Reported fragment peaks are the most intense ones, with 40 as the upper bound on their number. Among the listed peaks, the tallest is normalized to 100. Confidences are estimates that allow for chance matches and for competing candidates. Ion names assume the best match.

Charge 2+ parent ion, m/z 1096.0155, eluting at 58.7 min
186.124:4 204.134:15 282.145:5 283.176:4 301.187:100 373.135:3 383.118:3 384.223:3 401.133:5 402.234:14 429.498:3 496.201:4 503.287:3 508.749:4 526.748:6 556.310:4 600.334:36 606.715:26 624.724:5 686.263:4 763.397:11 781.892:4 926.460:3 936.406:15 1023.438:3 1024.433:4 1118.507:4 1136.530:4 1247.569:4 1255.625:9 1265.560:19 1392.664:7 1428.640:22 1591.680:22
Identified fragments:
y(2)-H2O	186.124
y(2)	204.134
y(3)-H2O	283.176
y(3)	301.187
a(4)	373.135
b(4)-H2O	383.118
y(4)-H2O	384.223
b(4)	401.133
y(4)	402.234
b(5)-H2O	496.201
y(5)	503.287
y(6)	600.334
b(7)	686.263
y(7)	763.397
y(14)++	781.892
y(8)	926.460
b(9)	936.406
b(10)	1023.438
b(10) iso1	1024.433
b(11)-H2O	1118.507
b(11)	1136.530
y(11)	1255.625
b(12)	1265.560
y(12)	1392.664
b(13)	1428.640
b(14)	1591.680
Best candidate: (pyro)-QSDSLDGLHSLEYYPTTPGK
Probability: 99%
Modifications: cyclisation to pyroglutamate on the N-terminus
Chemical formula: C97H143N23O35
Calculated mass: 2190.0117 Da
Error: +2.2 ppm
Measured neutral mass: 2190.016 Da
Residues the ladder does not order: Q1-S4, L5-D6, G19-K20

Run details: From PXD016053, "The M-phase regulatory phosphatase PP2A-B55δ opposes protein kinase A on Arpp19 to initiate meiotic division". The sample is from Xenopus laevis. The protein sample was treated with trypsin for digestion. The mass spectrometer was Q Exactive Plus.